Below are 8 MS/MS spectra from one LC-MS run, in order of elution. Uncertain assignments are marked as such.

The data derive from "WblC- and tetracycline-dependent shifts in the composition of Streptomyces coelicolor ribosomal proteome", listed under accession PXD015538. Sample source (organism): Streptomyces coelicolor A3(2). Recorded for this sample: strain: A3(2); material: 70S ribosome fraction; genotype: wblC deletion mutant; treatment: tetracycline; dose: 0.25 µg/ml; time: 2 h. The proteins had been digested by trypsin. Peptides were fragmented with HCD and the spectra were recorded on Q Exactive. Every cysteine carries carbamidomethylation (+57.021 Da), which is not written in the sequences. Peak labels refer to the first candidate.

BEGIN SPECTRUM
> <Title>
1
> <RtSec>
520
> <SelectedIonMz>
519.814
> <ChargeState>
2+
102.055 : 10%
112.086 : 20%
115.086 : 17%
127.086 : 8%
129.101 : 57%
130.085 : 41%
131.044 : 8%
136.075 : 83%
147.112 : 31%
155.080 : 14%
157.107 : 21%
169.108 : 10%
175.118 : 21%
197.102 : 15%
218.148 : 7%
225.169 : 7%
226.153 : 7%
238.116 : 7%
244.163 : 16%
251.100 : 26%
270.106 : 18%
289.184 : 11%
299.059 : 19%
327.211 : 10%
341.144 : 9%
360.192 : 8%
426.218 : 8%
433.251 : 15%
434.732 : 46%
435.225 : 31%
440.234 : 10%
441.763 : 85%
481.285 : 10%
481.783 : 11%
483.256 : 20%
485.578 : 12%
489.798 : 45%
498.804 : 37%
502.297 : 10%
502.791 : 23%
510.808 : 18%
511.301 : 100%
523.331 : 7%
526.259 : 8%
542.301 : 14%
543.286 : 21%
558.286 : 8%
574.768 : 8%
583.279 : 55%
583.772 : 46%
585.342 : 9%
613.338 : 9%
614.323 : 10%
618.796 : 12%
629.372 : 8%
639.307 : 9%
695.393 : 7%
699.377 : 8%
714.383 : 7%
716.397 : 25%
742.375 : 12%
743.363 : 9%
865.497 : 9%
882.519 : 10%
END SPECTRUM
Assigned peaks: 511.301: parent-NH3++ | 441.763: y(8)++ | 157.107: y(1)-H2O | 175.118: y(1) | 112.086: R-NH3 immonium | 510.808: parent-H2O++ | 197.102: b(2)-NH3 | 433.251: y(8)-NH3++ | 327.211: b(3) | 882.519: y(8) | 865.497: y(8)-NH3 | 360.192: y(3) | 523.331: b(5) | 695.393: y(6)-NH3
Best candidate: RGLPVRGQR (confidence 95%)
Monoisotopic mass: 1037.6206 Da
Backbone bonds with an ion: 5 of 8

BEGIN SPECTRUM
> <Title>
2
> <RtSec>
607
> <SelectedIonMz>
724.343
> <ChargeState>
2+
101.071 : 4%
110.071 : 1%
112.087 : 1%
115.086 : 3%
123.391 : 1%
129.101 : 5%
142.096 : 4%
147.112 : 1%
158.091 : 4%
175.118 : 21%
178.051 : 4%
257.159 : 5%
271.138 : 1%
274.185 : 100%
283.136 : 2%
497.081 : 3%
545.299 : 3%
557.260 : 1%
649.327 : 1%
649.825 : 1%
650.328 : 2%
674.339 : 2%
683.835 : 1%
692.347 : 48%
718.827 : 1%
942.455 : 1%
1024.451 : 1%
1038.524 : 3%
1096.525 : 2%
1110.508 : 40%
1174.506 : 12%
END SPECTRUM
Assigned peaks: 274.185: y(2) | 692.347: parent-CH4SO++ | 1110.508: b(11)-CH4SO | 175.118: y(1) | 1174.506: b(11) | 257.159: y(2)-NH3 | 158.091: y(1)-NH3 | 101.071: Q immonium | 115.086: a(2) | 545.299: y(5) | 674.339: y(6) | 271.138: b(3) | 112.087: R-NH3 immonium | 942.455: y(8)-NH3
Best candidate: AAQM[Oxidation]AEREGVDVR (confidence 90%)
Monoisotopic mass: 1446.6885 Da
Backbone bonds with an ion: 5 of 12

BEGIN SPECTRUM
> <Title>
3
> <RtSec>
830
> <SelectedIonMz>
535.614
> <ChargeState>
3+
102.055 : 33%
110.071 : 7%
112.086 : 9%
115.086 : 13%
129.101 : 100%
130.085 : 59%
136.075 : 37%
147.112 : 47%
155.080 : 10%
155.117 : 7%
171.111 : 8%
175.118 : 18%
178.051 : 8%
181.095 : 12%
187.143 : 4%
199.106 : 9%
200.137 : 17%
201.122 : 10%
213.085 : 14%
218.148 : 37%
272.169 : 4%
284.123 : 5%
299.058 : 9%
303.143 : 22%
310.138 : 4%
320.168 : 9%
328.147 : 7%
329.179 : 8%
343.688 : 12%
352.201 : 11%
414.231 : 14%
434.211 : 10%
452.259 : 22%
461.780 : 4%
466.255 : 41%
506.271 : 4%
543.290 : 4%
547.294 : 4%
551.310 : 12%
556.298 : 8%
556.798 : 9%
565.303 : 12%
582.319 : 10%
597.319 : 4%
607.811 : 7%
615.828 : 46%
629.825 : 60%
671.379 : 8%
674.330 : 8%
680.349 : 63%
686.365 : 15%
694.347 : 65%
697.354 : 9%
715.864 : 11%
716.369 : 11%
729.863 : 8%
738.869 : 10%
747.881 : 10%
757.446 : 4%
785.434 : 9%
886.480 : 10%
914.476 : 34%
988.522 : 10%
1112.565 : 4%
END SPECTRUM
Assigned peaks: 129.101: y(1)-H2O | 694.347: b(11)++ | 629.825: b(10)++ | 130.085: y(1)-NH3 | 147.112: y(1) | 466.255: b(7)++ | 218.148: y(2) | 136.075: Y immonium | 914.476: b(7)-NH3 | 102.055: E immonium | 303.143: b(2)-NH3 | 200.137: y(2)-H2O | 686.365: b(5)-NH3 | 181.095: internal PT-H2O | 343.688: b(5)-NH3++ | 565.303: b(9)++ | 352.201: b(5)++ | 201.122: y(2)-NH3 | 434.211: b(3) | 785.434: b(6)-NH3 | 556.798: b(9)-H2O++ iso1 | 320.168: b(2) | 112.086: R-NH3 immonium | 199.106: internal PT | 329.179: y(3)-H2O | 556.298: b(9)-H2O++ | 729.863: b(12)++ | 674.330: y(6) | 171.111: internal PT-CO | 328.147: internal EPT | 506.271: b(8)-NH3++ | 547.294: b(4) | 310.138: internal EPT-H2O
Best candidate: YRNIRVEPTEEAK (confidence 99%)
Monoisotopic mass: 1603.8318 Da
Backbone bonds with an ion: 9 of 12

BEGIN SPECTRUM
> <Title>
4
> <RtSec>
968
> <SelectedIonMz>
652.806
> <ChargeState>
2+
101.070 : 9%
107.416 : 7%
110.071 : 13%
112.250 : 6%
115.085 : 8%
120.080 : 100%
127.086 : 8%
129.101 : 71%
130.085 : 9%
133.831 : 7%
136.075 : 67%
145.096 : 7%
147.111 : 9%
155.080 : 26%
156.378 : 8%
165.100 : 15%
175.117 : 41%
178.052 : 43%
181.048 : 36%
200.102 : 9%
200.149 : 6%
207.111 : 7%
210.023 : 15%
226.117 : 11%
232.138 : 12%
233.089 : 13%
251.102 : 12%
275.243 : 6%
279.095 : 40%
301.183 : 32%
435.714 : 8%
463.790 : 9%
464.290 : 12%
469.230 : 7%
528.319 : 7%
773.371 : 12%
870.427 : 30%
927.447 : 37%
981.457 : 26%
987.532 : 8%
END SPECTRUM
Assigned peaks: 129.101: y(1)-H2O | 136.075: Y immonium | 279.095: b(2) | 927.447: y(10) | 301.183: y(3) | 870.427: y(9) | 251.102: a(2) | 773.371: y(8) | 226.117: internal PGA | 130.085: y(1)-NH3 | 101.070: Q immonium | 147.111: y(1) | 435.714: y(9)++
Best candidate: YDVGPGATQDGPK (confidence 99%)
Monoisotopic mass: 1303.6044 Da
Backbone bonds with an ion: 6 of 12

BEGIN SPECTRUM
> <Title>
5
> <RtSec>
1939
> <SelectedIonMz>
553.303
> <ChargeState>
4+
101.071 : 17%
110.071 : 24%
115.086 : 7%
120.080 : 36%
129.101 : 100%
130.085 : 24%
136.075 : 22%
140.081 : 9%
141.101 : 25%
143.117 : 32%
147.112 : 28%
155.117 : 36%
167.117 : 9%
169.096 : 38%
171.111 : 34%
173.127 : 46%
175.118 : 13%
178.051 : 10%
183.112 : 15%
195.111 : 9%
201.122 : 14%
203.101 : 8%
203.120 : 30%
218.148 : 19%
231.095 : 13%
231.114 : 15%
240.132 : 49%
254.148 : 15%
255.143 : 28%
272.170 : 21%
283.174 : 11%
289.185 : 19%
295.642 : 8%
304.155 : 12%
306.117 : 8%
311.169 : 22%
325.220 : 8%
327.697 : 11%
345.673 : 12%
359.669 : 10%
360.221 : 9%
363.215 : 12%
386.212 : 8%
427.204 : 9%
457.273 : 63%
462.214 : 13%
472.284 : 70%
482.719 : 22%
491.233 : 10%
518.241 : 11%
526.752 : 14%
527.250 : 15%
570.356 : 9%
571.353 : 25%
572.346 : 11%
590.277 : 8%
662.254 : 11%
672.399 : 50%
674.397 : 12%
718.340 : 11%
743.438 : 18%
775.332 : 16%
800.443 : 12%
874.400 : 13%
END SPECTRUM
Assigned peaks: 129.101: y(1)-H2O | 457.273: y(5) | 240.132: internal PAA | 147.112: y(1) | 130.085: y(1)-NH3 | 110.071: H immonium | 136.075: Y immonium | 311.169: internal PAAA | 289.185: y(3) | 218.148: y(2) | 101.071: a(1) | 527.250: b(9)-H2O++ iso1 | 526.752: b(9)-H2O++ | 201.122: y(2)-NH3 | 462.214: b(4)-NH3 | 800.443: y(8) | 304.155: b(5)++ | 359.669: b(6)-NH3++ | 491.233: b(8)-H2O++ | 570.356: y(6) | 360.221: y(4) | 295.642: b(5)-NH3++ | 306.117: b(3)-NH3 | 590.277: b(5)-NH3
Best candidate: QGHRQQYTAIKVTEIPAAAK (confidence 90%)
Monoisotopic mass: 2209.1967 Da
Backbone bonds with an ion: 8 of 19

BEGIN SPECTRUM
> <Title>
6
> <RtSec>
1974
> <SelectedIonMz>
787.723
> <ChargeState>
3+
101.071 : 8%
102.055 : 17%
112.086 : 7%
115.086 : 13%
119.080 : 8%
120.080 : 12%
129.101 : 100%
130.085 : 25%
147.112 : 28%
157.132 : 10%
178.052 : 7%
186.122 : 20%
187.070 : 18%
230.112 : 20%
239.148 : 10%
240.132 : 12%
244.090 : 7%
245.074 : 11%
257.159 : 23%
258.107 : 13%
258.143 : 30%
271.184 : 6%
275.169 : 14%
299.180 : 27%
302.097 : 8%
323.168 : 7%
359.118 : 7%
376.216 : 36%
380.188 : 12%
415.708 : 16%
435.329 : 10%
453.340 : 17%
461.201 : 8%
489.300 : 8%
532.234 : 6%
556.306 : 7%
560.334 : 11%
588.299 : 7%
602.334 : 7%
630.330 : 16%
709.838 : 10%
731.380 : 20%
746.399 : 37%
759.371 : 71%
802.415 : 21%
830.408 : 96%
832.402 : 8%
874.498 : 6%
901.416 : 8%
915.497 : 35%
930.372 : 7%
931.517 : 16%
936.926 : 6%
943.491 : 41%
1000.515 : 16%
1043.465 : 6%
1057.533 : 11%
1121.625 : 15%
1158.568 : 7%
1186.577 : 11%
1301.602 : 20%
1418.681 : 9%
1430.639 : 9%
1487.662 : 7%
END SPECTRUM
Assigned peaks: 129.101: y(1)-H2O | 830.408: b(8) | 759.371: b(7) | 943.491: b(9) | 746.399: y(7) | 376.216: y(3) | 915.497: a(9) | 258.143: y(2)-NH3 | 147.112: y(1) | 299.180: b(3) | 130.085: y(1)-NH3 | 257.159: y(2)-H2O | 802.415: a(8) | 230.112: internal TQ | 1301.602: b(13) | 731.380: a(7) | 186.122: internal GK | 187.070: internal GE | 102.055: E immonium | 415.708: b(8)++ | 931.517: y(9) | 630.330: b(6) | 1000.515: b(10) | 275.169: y(2) | 258.107: internal GEA | 115.086: a(2) | 120.080: F immonium | 380.188: b(7)++ | 1186.577: b(12) | 245.074: internal ED | 1057.533: b(11) | 560.334: y(5) | 709.838: y(14)++ | 1430.639: b(14) | 489.300: y(4) | 901.416: b(18)++ | 461.201: internal PSFE | 302.097: internal GED | 101.071: Q immonium | 1487.662: b(15) | 602.334: a(6) | 359.118: internal GGED | 112.086: R-NH3 immonium | 244.090: internal GGE | 588.299: y(11)++ | 532.234: internal PSFEA | 874.498: y(8) | 936.926: b(19)++ | 271.184: a(3)
Best candidate: AARPSFEAIGGEDEGKGEAITQK (confidence 99%)
Monoisotopic mass: 2360.1608 Da
Backbone bonds with an ion: 17 of 22

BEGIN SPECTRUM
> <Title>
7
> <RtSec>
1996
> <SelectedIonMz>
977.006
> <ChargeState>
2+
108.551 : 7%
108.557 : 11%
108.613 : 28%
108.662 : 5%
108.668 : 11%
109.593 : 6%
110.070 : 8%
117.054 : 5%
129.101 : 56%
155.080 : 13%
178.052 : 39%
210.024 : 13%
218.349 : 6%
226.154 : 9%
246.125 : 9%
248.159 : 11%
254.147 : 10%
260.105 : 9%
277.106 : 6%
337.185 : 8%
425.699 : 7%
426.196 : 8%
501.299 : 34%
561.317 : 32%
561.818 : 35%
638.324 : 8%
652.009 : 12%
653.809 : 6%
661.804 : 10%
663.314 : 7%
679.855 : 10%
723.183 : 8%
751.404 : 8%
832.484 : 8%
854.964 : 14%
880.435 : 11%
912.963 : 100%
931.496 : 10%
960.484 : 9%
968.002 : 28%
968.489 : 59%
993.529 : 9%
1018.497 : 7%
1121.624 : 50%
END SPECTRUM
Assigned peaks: 968.489: parent-NH3++ | 129.101: y(1)-H2O | 501.299: y(5) | 968.002: parent-H2O++ | 248.159: y(2) | 661.804: b(11)-NH3++ | 260.105: b(2) | 110.070: H immonium
Best candidate: VCLREMAHRGELPGVTK (confidence 60%)

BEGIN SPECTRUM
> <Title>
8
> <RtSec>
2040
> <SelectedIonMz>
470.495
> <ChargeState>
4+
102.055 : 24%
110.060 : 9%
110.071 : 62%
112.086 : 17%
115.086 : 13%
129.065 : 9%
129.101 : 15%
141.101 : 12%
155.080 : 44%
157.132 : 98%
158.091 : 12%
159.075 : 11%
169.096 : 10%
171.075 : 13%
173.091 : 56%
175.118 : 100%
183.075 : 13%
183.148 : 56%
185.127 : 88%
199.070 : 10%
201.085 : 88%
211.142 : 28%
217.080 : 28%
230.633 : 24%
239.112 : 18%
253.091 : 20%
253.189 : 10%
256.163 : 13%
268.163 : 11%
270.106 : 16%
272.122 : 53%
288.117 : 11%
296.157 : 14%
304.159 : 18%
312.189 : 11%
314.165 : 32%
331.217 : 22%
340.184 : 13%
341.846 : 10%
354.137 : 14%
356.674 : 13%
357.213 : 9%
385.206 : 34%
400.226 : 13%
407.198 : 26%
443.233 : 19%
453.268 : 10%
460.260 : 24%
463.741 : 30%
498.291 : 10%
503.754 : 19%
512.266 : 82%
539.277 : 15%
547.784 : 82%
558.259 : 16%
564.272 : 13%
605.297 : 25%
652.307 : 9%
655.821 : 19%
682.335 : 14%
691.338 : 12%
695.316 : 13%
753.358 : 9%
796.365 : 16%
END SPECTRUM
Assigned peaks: 175.118: y(1) | 157.132: a(2) | 185.127: b(2) | 201.085: internal AE | 547.784: y(9)++ | 512.266: y(8)++ | 110.071: H immonium | 183.148: internal PL-CO | 173.091: internal AT | 272.122: internal AEA | 155.080: internal AT-H2O | 385.206: b(4) | 314.165: b(3) | 463.741: y(7)++ | 211.142: internal PL | 217.080: internal TD | 407.198: y(6)++ | 605.297: y(10)++ | 460.260: y(3) | 102.055: E immonium | 230.633: y(3)++ | 331.217: y(2) | 253.091: internal HD | 503.754: y(8)-NH3++ | 443.233: y(3)-NH3 | 655.821: y(11)++ | 239.112: internal TH | 112.086: R-NH3 immonium | 796.365: y(6)-NH3 | 558.259: y(4)-NH3 | 270.106: internal ATD-H2O | 354.137: internal THD | 682.335: y(12)-H2O++ | 296.157: b(3)-H2O | 256.163: internal ALA | 183.075: internal AE-H2O | 564.272: internal PLTHD | 356.674: y(5)++ | 695.316: y(5)-NH3 | 691.338: y(12)++ | 141.101: internal AP-CO | 158.091: y(1)-NH3 | 312.189: internal PLT | 288.117: internal ATD | 199.070: internal TD-H2O | 169.096: internal AP | 498.291: b(5) | 341.846: y(8)+++ | 357.213: a(4)
Best candidate: LAEALATDAPLTHDERR (confidence 99%)
Monoisotopic mass: 1877.9595 Da
Backbone bonds with an ion: 14 of 16